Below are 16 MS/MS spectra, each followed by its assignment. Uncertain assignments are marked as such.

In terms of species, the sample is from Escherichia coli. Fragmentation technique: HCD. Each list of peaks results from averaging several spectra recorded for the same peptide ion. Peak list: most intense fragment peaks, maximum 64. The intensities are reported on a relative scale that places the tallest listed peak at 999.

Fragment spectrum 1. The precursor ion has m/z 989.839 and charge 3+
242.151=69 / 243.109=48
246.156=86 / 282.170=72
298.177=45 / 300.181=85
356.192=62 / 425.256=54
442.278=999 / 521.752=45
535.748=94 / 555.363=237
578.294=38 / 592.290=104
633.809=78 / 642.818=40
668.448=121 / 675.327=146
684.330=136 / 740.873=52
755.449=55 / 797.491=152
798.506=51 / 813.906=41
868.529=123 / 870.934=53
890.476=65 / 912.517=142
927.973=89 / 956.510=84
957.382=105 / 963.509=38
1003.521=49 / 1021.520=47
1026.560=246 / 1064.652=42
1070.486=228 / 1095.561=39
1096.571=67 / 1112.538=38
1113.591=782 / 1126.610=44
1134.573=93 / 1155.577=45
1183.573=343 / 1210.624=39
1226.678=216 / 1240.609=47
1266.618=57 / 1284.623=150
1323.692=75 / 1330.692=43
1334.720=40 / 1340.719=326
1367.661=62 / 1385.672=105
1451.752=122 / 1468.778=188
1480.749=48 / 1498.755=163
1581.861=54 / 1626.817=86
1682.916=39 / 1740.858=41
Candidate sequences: {"AGNDAN[+0.9840]RQELLTTLQN[+0.9840]LSNDELLPVAR": "very likely", "AGN[+0.9840]DANRQELLTTLQN[+0.9840]LSNDELLPVAR": "long shot"}
These differ only in where the modification sits.
Molecular formula: C124H207N37O47
Annotation, assuming the first: {"442.28": "y4", "1113.59": "y10", "1183.57": "b11", "1026.56": "y9", "555.36": "y5", "1070.49": "b10", "1226.68": "y11", "1498.76": "b14", "797.49": "y7", "1284.62": "b12", "912.52": "y8", "684.33": "b13-H2O^2", "1451.75": "y13-H2O", "668.45": "y6", "1385.67": "b13", "592.29": "b11^2", "535.75": "b10^2", "927.97": "b17^2", "246.16": "y2", "1626.82": "b15", "633.81": "b12-H2O^2", "1323.69": "y12-H2O", "242.15": "int. LQ", "1096.57": "y10-NH3", "1367.66": "b13-H2O", "1266.62": "b12-H2O", "425.26": "y4-NH3", "740.87": "b14-H2O^2", "798.51": "y7 M+1", "1480.75": "b14-H2O", "243.11": "b3", "1155.58": "a11", "813.91": "b15^2", "642.82": "b12^2"}

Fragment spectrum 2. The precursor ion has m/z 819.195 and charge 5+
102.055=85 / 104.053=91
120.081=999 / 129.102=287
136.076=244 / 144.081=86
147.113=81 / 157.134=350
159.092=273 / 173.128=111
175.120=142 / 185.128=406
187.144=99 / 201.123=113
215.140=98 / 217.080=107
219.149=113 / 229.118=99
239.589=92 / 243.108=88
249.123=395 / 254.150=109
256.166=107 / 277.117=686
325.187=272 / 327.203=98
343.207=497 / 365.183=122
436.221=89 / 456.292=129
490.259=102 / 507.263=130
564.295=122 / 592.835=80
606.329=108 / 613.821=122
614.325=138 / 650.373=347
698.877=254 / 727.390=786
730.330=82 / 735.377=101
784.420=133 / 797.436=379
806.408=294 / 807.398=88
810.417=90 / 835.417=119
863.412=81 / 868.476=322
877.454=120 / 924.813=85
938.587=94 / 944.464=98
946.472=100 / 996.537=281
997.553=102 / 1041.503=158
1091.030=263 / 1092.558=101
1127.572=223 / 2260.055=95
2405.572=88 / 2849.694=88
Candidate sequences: {"ALASIEDFNEAFGTHFSDEEVDTIGGLVMQAFGHLPAR": "very likely"}
Molecular formula: C182H271N47O59S
Annotation: {"120.08": "imm(F)", "727.39": "y14^2", "343.21": "b4", "185.13": "b2", "797.44": "y7", "157.13": "a2", "650.37": "y6", "868.48": "y8", "996.54": "y9", "325.19": "b4-H2O", "698.88": "y13^2", "1127.57": "y10", "175.12": "y1", "614.33": "y11^2 M+1", "456.29": "b5", "564.30": "y10^2", "613.82": "y11^2", "201.12": "int. SI", "173.13": "int. SI-CO", "217.08": "int. DT", "256.17": "b3", "490.26": "y9-NH3^2", "997.55": "y9 M+1", "187.14": "int. TI-CO", "229.12": "int. EV", "215.14": "int. TI", "327.20": "int. GGLV", "104.05": "imm(M)", "102.06": "imm(E)"}

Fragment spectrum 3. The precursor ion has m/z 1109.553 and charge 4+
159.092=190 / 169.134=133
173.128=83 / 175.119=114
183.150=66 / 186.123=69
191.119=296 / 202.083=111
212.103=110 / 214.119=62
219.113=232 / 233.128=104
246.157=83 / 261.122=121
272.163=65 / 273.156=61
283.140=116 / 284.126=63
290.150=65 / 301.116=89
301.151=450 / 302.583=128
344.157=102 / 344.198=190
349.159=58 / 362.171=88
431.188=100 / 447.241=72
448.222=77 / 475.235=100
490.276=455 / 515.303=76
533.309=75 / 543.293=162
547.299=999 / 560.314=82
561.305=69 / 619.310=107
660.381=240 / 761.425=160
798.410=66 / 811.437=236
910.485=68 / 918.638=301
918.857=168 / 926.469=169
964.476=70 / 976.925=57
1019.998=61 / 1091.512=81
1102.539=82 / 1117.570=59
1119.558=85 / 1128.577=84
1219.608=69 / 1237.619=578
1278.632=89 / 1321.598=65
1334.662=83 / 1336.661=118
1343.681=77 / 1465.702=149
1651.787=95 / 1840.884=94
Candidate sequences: {"AFATGLPVFMVNTNTWQTSLSLQSFN[+0.9840]LEVPVDDHERIEK": "likely", "AFATGLPVFMVNTN[+0.9840]TWQTSLSLQSFNLEVPVDDHERIEK": "long shot"}
These differ only in where the modification sits.
Annotation, assuming the first: {"1237.62": "y10", "191.12": "a2", "811.44": "y6", "219.11": "b2", "159.09": "imm(W)", "344.20": "int. PVF", "926.47": "y7", "543.29": "b6-H2O", "1465.70": "y12", "1336.66": "y11", "619.31": "y10^2", "475.24": "int. PVFM", "431.19": "int. NTNT", "1840.88": "y15", "1119.56": "y19-H2O^2", "1128.58": "y19^2", "1334.66": "y23-NH3^2", "448.22": "b5", "533.31": "a6", "964.48": "y16^2", "186.12": "y3-H2O^2", "1219.61": "y10-H2O", "561.31": "b6", "290.15": "b3", "272.16": "int. TGL", "1020.00": "y17-NH3^2"}

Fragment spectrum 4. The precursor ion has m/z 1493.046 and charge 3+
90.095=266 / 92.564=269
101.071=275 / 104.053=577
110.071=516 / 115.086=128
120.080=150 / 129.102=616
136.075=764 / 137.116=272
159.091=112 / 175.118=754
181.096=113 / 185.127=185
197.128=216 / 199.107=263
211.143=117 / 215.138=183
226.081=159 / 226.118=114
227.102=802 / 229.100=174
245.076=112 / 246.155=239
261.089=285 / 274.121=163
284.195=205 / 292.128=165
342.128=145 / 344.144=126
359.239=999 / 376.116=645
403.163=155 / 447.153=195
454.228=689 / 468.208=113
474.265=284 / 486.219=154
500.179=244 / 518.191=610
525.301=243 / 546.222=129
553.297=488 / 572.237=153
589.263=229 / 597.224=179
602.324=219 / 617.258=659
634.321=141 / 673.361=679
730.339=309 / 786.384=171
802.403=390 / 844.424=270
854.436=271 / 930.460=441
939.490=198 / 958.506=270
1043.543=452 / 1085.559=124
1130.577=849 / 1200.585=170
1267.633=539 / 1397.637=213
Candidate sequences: {"AAMEDVLKVQDQNQIPELNVYQCGTYQMHSLQEAQDIAR": "near certain"}
Molecular formula: C190H302N54O65S3
Annotation: {"359.24": "y3", "1130.58": "y10", "227.10": "int. PE", "136.08": "imm(Y)", "175.12": "y1", "454.23": "int. PELN", "673.36": "y6", "617.26": "b6", "376.12": "int. MED", "518.19": "b5", "104.05": "imm(M)", "1267.63": "y11", "110.07": "imm(H)", "553.30": "int. PELNV", "1043.54": "y9", "930.46": "y8", "802.40": "y7", "730.34": "b7", "261.09": "int. ME", "474.27": "y4", "101.07": "imm(Q)", "199.11": "int. PE-CO", "500.18": "b5-H2O", "246.16": "y2", "589.26": "a6", "602.32": "y5", "1397.64": "y24^2", "939.49": "b9-H2O", "447.15": "int. AMED", "185.13": "int. IA", "1200.59": "b11", "292.13": "int. YQ", "274.12": "b3", "403.16": "b4", "634.32": "y11^2", "115.09": "a2", "344.14": "int. EDV", "1085.56": "b10", "211.14": "int. IP", "245.08": "int. ED"}

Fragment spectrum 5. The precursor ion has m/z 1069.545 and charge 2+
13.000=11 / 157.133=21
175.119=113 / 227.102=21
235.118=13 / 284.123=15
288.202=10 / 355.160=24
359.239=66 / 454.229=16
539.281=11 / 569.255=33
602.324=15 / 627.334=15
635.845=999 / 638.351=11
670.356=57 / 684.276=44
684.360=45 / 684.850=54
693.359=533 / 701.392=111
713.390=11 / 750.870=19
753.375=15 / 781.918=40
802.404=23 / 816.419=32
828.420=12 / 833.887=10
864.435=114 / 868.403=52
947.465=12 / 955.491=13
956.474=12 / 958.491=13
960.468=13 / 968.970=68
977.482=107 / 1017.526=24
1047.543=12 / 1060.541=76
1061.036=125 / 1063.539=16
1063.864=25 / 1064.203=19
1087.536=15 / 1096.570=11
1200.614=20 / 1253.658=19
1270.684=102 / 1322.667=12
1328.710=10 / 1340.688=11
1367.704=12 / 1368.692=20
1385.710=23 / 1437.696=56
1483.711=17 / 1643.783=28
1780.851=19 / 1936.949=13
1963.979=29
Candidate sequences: {"AIPEGAVDN[+0.9840]GQLRDVNEAIR": "near certain"}
Molecular formula: C89H148N28O33
Annotation: {"635.85": "y11^2", "693.36": "y12^2", "1061.04": "precursor-NH3^2", "864.44": "y16^2", "175.12": "y1", "701.39": "y6", "977.48": "y18^2", "1270.68": "y11", "1060.54": "precursor-H2O^2", "968.97": "y18-NH3^2", "359.24": "y3", "1437.70": "b14", "684.85": "y12-NH3^2", "868.40": "b9", "684.36": "y6-NH3", "569.26": "int. PEGAVD", "816.42": "y7", "1963.98": "b19", "355.16": "int. PEGA", "1385.71": "y12", "157.13": "a2", "227.10": "int. PE", "1368.69": "y12-NH3", "1253.66": "y11-NH3", "750.87": "y13^2", "1483.71": "y13-NH3", "454.23": "int. PEGAV", "753.38": "b8", "627.33": "y11-NH3^2", "602.32": "y5", "284.12": "int. PEG", "955.49": "y8-NH3", "1322.67": "b13", "1367.70": "y12-H2O", "539.28": "b6", "638.35": "b7", "288.20": "y2"}

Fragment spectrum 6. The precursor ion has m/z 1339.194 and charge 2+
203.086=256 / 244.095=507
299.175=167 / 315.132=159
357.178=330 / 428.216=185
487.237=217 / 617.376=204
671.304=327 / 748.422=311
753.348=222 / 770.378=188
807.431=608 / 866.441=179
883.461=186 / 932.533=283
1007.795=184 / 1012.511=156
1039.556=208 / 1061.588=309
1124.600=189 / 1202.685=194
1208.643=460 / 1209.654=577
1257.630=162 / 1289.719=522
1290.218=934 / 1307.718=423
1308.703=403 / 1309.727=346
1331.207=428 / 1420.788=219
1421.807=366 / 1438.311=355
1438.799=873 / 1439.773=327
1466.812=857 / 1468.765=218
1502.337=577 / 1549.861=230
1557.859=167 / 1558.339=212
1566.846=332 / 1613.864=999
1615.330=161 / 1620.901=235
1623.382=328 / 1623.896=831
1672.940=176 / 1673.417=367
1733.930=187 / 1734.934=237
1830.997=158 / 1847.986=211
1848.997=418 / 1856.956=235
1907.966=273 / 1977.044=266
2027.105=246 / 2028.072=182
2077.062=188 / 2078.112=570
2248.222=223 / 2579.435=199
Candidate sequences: {"AMVQGITQN[+0.9840]NAQIVFEALMSNLRK": "toss-up", "AMVQGITQNN[+0.9840]AQIVFEALMSNLRK": "long shot", "AMVQGITQNNAQ[+0.9840]IVFEALMSNLRK": "long shot"}
These differ only in where the modification sits.
Annotation, assuming the first: {"1209.65": "y10 M+1", "2078.11": "y18", "1289.72": "y11-H2O", "1208.64": "y10", "1307.72": "y11", "1849.00": "y16", "1308.70": "y11 M+1", "1421.81": "y12 M+1", "1309.73": "y11 M+2", "748.42": "y6", "1061.59": "y9", "932.53": "y8", "1977.04": "y17", "203.09": "b2", "1734.93": "y15 M+1", "2248.22": "y20", "1420.79": "y12", "487.24": "b5", "1039.56": "y18^2", "617.38": "y5", "1124.60": "y20^2", "1733.93": "y15", "299.18": "int. QGI", "1257.63": "b12", "1831.00": "y16-H2O"}

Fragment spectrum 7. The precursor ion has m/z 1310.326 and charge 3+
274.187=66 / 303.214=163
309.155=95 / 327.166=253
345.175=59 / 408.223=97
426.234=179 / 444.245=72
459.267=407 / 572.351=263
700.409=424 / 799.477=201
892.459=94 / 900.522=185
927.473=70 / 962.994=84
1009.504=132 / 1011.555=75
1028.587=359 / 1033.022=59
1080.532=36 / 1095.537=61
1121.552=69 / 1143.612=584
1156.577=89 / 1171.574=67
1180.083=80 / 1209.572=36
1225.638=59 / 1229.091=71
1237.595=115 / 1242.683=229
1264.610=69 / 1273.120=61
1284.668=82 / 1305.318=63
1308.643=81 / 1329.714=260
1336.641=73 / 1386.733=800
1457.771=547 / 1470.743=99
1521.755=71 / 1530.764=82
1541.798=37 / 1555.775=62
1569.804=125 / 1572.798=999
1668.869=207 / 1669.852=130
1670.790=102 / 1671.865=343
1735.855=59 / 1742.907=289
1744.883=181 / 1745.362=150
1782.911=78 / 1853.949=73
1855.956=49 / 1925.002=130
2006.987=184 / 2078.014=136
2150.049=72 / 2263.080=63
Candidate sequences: {"AATTVNGGTVHFKGEVVNAAC[+57.0215]AVN[+0.9840]MNSVDQTVLLGQVR": "toss-up", "AATTVNGGTVHFKGEVVNAAC[+57.0215]AVNMN[+0.9840]SVDQTVLLGQVR": "long shot"}
These differ only in where the modification sits.
Annotation, assuming the first: {"459.27": "y4", "572.35": "y5", "327.17": "b4-H2O", "1668.87": "b17", "426.23": "b5-H2O", "1009.50": "b11", "1669.85": "b17 M+1", "1925.00": "b20", "1569.80": "b16", "1670.79": "b33-NH3^2", "1470.74": "b15", "1156.58": "b12", "962.99": "b20^2", "1284.67": "b13", "1782.91": "b18", "1853.95": "b19", "444.25": "b5", "927.47": "b19^2", "1171.57": "y22-H2O^2", "274.19": "y2", "345.18": "b4", "1735.86": "b34^2", "1541.80": "y14-H2O"}

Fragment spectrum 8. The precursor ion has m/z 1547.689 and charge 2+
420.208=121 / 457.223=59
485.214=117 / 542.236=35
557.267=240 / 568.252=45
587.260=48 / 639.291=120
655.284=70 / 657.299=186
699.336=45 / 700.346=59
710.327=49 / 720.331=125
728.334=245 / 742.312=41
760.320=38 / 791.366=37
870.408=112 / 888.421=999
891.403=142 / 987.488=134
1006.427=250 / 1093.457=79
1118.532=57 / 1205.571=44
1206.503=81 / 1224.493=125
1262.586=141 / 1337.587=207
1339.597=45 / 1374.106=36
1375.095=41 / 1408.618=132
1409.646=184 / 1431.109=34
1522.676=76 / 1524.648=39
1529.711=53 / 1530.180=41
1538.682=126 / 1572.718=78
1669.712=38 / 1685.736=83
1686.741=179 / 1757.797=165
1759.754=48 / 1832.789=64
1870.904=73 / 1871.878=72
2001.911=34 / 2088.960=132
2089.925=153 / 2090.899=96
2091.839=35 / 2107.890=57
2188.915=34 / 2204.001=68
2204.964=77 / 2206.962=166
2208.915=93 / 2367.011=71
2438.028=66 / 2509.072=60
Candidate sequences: {"AFEHTAAYDSMIANYFGSMVPAYHGESK": "near certain"}
Molecular formula: C139H196N34O43S2
Annotation: {"888.42": "y8", "1006.43": "b9", "728.33": "b7", "557.27": "y5", "1337.59": "b12", "657.30": "b6", "1409.65": "y13", "1686.74": "y15", "2206.96": "b20", "1757.80": "y16", "891.40": "b8", "1262.59": "y12", "987.49": "y9", "2088.96": "y19", "1408.62": "b13", "1538.68": "precursor-H2O^2", "720.33": "y6", "1224.49": "b11", "420.21": "y4", "639.29": "b6-H2O", "485.21": "b4", "870.41": "y8-H2O", "1685.74": "b15", "1206.50": "b11-H2O", "1093.46": "b10", "1572.72": "y14", "1522.68": "b14", "1870.90": "y17", "1871.88": "y17 M+1", "2367.01": "y21", "655.28": "int. PAYHGE", "2204.00": "y20", "1832.79": "b16", "2509.07": "y23", "457.22": "a4", "700.35": "a7", "2107.89": "b19", "1118.53": "y10", "710.33": "b7-H2O", "568.25": "b5-H2O", "1205.57": "y11", "1669.71": "y15-NH3", "791.37": "y7", "1374.11": "y25^2", "1431.11": "b26^2", "2188.92": "b20-H2O", "2001.91": "y18"}

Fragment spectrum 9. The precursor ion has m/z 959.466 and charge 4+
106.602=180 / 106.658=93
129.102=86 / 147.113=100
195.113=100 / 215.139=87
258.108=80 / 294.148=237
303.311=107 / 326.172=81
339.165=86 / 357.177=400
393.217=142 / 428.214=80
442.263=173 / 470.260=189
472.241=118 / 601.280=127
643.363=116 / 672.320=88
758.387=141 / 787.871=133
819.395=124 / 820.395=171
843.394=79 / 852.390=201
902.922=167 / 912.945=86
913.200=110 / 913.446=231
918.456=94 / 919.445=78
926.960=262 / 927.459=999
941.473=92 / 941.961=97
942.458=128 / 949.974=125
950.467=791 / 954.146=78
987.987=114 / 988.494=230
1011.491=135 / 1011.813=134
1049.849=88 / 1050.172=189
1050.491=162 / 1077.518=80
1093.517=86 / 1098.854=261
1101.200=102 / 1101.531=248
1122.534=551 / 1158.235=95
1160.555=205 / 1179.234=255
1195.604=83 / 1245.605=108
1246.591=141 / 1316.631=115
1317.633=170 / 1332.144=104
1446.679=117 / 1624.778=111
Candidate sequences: {"ADLGIAFDGDGDRVIMVDHEGNKVDGDQIM[+15.9949]YIIAR": "very likely"}
Molecular formula: C164H260N46O56S2
Annotation: {"1122.53": "y30^3", "357.18": "b4", "1098.85": "y29^3", "1179.23": "y32^3", "913.45": "y33^4 M+2", "988.49": "y17^2 M+1", "1160.56": "y20^2", "470.26": "b5", "442.26": "a5", "1011.49": "y27^3", "1011.81": "y27^3 M+1", "987.99": "y17^2", "913.20": "y33^4 M+1", "912.95": "y33^4", "339.17": "b4-H2O", "1195.60": "y10", "954.15": "y25^3"}

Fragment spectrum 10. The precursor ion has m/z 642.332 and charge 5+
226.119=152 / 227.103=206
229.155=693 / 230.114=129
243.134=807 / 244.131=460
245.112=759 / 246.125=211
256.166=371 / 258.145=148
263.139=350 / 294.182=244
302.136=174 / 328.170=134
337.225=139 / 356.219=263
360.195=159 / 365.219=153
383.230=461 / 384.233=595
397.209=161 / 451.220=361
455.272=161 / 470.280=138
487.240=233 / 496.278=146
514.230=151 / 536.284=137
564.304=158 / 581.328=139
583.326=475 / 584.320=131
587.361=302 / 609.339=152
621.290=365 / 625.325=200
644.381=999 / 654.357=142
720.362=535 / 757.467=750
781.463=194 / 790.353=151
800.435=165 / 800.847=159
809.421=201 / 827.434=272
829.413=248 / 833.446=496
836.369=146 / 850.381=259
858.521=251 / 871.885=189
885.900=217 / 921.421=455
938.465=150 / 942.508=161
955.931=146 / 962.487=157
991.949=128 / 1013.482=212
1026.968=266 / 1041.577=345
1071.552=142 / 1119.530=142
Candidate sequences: {"ALAAGADVVHFDVMDNHYVPNLTIGPMVLK": "very likely"}
Molecular formula: C145H227N37O41S2
Annotation: {"644.38": "y6", "757.47": "y7", "384.23": "b5", "256.17": "b3", "587.36": "y5", "858.52": "y8", "294.18": "y5^2", "1013.48": "b19^2", "360.20": "int. YVP", "962.49": "y17-H2O^2", "328.17": "int. PMV"}

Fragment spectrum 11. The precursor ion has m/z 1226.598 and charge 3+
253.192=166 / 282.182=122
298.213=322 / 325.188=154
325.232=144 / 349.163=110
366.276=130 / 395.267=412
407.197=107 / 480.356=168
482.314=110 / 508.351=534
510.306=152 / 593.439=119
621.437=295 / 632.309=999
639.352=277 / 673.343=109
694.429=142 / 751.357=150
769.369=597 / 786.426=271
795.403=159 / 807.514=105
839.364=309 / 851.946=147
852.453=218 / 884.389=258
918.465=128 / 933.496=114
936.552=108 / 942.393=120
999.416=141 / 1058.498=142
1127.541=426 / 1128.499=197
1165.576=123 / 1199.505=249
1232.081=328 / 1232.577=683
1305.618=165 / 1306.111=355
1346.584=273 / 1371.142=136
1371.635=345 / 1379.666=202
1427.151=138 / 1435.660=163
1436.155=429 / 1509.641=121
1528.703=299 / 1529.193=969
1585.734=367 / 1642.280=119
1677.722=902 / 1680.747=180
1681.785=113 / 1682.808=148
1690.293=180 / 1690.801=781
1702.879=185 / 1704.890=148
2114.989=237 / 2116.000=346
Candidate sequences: {"ALLPLLWEMFPNHPN[+0.9840]LLPAYFAEDDHPQMEK": "very likely", "ALLPLLWEMFPN[+0.9840]HPNLLPAYFAEDDHPQMEK": "long shot"}
These differ only in where the modification sits.
Molecular formula: C172H249N39O47S2
Annotation, assuming the first: {"632.31": "y5", "1529.19": "y25^2", "1677.72": "y14", "1690.80": "y28^2", "1232.58": "y21^2", "769.37": "y6", "508.35": "b5", "1436.16": "y24^2", "1127.54": "y28^3", "395.27": "b4", "1585.73": "y26^2", "1306.11": "y22^2", "2116.00": "y18", "1371.64": "y23^2", "298.21": "b3", "839.36": "y14^2", "621.44": "b6", "639.35": "int. PLLWE", "1346.58": "y11", "884.39": "y7", "1199.51": "y10", "480.36": "a5", "510.31": "int. PLLW", "751.36": "y6-H2O", "1058.50": "y18^2", "999.42": "y8", "1427.15": "y24-H2O^2", "282.18": "int. LPA", "1509.64": "y12", "593.44": "a6", "1642.28": "y27^2", "1681.79": "y28-H2O^2", "349.16": "int. PNH", "936.55": "b8", "407.20": "y3", "807.51": "b7"}

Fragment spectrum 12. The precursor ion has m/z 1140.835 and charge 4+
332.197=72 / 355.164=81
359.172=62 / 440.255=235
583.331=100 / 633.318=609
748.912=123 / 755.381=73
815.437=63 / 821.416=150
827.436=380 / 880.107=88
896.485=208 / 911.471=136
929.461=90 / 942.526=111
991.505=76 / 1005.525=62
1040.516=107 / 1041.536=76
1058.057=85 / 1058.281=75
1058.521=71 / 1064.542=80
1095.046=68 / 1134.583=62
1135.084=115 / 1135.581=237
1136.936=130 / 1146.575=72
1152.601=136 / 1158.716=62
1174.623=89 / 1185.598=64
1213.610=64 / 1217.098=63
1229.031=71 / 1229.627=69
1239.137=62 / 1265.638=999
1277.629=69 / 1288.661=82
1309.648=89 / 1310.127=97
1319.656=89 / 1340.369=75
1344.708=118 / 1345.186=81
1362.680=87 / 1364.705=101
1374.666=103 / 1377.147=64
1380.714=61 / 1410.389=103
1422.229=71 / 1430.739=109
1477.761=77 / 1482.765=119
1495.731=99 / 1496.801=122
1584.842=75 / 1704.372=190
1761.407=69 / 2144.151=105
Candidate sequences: {"AIFPNPNGDLLPGMYVTALVDEGSRQN[+0.9840]VLLVPQEGVTHNAQGK": "likely", "AIFPNPN[+0.9840]GDLLPGMYVTALVDEGSRQNVLLVPQEGVTHNAQGK": "long shot"}
These differ only in where the modification sits.
Annotation, assuming the first: {"1265.64": "y12", "633.32": "y12^2", "1135.58": "b11-NH3", "911.47": "y9", "1152.60": "b11", "1136.94": "y32^3", "1040.52": "y10", "1410.39": "b40^3", "1364.71": "y13", "1174.62": "y33^3", "1288.66": "y24^2", "1345.19": "y25^2", "355.16": "int. PQE", "1477.76": "y14", "1041.54": "y10 M+1", "755.38": "y7", "332.20": "b3", "1422.23": "y27-H2O^2", "1761.41": "y33^2", "1134.58": "b11-H2O", "359.17": "int. FPN", "1239.14": "y23^2", "1380.71": "y26^2"}

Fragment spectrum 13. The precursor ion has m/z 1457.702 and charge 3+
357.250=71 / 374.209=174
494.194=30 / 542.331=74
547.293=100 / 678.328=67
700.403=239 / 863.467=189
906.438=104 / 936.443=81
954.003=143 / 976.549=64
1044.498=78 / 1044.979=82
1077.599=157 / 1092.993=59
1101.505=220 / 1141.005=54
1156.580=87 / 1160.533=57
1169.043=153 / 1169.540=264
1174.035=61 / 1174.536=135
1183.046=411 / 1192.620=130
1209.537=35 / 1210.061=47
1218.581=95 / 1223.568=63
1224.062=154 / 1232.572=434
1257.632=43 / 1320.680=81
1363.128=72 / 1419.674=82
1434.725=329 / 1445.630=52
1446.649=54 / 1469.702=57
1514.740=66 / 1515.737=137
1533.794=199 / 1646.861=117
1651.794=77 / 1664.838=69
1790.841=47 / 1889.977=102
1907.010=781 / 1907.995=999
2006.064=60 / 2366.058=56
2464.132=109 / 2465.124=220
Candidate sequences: {"ALSQFMLDLHTEQHGYSEN[+0.9840]YVPYLVNQDTLYGTGQLPK": "near certain"}
Molecular formula: C197H292N48O63S
Annotation: {"1908.00": "y17 M+1", "1907.01": "y17", "1434.73": "y13", "700.40": "y7", "2465.12": "b21", "1533.79": "y14", "863.47": "y8", "374.21": "int. PYL", "1077.60": "y10", "1224.06": "b21-H2O^2", "954.00": "y17^2", "1174.54": "b20-H2O^2", "1192.62": "y11", "1646.86": "y15", "906.44": "b8", "1889.98": "y17-NH3", "547.29": "b5", "1156.58": "b10", "1419.67": "b24^2", "936.44": "b16^2", "1320.68": "y12", "1044.50": "b18^2", "1651.79": "b14", "542.33": "y5", "1363.13": "b23^2", "357.25": "y3", "678.33": "b6", "1514.74": "b13", "976.55": "y9", "2006.06": "y18", "1092.99": "b19-H2O^2", "2366.06": "b20", "1790.84": "y31^2", "1257.63": "b11"}

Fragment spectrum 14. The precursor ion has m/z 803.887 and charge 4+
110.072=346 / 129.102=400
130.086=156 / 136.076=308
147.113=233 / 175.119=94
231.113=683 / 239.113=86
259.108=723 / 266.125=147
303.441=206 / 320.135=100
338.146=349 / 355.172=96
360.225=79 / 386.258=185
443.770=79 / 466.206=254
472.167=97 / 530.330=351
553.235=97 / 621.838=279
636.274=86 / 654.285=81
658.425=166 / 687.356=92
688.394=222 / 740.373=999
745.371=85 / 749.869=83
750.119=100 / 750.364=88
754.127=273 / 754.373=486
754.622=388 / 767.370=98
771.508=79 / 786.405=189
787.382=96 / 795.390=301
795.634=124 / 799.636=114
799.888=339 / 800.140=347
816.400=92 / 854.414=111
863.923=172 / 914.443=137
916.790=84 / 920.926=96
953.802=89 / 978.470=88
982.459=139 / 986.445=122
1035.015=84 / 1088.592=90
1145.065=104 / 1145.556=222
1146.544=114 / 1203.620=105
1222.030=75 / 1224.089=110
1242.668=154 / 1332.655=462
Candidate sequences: {"AEHQSTLSAGYLQSHTDMPGNDDLKGVNVK": "very likely"}
Molecular formula: C135H214N40O49S
Annotation: {"129.10": "y1-H2O", "338.15": "b3", "800.14": "precursor-NH3^4 M+2", "110.07": "imm(H)", "799.89": "precursor-NH3^4 M+1", "136.08": "imm(Y)", "466.21": "b4", "147.11": "y1", "130.09": "y1-NH3", "982.46": "b10", "799.64": "precursor-NH3^4", "320.14": "b3-H2O", "767.37": "b7", "553.24": "b5", "636.27": "b6-H2O", "654.29": "b6", "360.23": "y3"}

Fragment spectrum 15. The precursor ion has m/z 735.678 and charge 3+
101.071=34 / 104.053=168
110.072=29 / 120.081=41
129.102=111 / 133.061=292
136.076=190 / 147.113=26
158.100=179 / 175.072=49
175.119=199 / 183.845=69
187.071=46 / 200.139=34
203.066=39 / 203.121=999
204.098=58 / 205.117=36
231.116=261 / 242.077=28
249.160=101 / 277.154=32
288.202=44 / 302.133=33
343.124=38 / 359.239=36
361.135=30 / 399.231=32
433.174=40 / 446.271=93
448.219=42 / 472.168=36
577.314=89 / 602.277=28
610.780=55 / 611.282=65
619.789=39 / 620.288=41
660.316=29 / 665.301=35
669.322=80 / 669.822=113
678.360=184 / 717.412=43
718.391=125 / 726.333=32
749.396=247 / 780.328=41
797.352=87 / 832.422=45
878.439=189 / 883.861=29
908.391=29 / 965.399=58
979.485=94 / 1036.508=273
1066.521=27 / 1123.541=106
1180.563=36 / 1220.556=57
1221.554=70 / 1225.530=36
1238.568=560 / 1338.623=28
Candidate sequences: {"AKELFGADYAN[+0.9840]VQPHSGSQAN": "very likely"}
Molecular formula: C95H141N27O34
Annotation: {"133.06": "y1", "136.08": "imm(Y)", "797.35": "y8", "204.10": "y2", "187.07": "y2-NH3", "832.42": "b8", "120.08": "imm(F)", "200.14": "b2", "101.07": "imm(Q)", "110.07": "imm(H)", "908.39": "y9-NH3", "1066.52": "b10"}

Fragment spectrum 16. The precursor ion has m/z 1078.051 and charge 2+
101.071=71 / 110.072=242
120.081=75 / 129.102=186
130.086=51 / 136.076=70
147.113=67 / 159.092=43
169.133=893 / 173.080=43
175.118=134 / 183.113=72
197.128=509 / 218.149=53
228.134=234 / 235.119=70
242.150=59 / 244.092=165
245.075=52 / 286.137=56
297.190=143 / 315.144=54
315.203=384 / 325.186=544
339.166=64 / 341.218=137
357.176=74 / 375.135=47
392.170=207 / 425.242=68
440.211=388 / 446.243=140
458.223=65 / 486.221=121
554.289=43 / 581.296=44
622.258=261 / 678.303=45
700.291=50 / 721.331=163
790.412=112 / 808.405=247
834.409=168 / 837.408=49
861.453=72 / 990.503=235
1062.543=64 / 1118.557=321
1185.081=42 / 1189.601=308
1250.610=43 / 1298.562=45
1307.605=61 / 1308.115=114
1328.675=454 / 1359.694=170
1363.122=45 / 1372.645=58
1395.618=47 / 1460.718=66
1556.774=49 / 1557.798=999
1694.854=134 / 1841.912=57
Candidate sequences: {"AGLN[+0.9840]EIN[+0.9840]LPELQAGSSIMPAK": "near certain"}
Molecular formula: C93H155N23O33S
Annotation: {"1328.68": "y13", "315.20": "y3", "129.10": "y1-H2O", "297.19": "y3-H2O", "446.24": "y4", "486.22": "b5", "790.41": "y8", "357.18": "b4", "861.45": "y9", "101.07": "a2", "147.11": "y1", "458.22": "a5", "339.17": "b4-H2O", "242.15": "b3", "218.15": "y2", "130.09": "y1-NH3", "581.30": "b6-H2O"}